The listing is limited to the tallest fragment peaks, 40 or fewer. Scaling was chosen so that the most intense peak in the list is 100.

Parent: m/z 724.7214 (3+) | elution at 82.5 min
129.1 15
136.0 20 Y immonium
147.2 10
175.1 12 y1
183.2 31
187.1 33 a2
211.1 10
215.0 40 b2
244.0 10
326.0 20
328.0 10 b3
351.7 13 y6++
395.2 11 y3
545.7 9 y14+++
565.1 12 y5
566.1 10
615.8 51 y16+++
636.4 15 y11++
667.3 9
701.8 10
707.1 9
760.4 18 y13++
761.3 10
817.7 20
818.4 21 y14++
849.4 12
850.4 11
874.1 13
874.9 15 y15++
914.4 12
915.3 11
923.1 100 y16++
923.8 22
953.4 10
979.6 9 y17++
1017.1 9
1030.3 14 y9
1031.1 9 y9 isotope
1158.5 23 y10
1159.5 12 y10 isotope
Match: DVIPIDFTIKDNVHGLGYR - high, 99%
Mods: none | Formula: C99H154N26O29 | Calculated mass: 2171.1375 Da | Intensity explained: 63% | Bonds covered: 12 of 18 | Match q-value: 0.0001 | Protein: G-patch domain-containing protein (gpatch1.L, A0A974D322) | Species: Xenopus laevis | Measured neutral mass: 2171.142 Da | Residues whose order the peaks leave open: D1-V2, F7-T8, D11-V13, G15-L16, G17-Y18

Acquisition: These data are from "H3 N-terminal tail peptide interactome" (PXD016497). The sample was sourced from Xenopus laevis. Sample conditions: material: egg extract; extract: biotinylated H3.3 N-terminal tail peptide pull-down, streptavidin beads. Digestion: trypsin. MS instrument: Orbitrap Fusion | fragmentation: HCD. Fragments were measured at unit resolution, so match them within 0.5 m/z.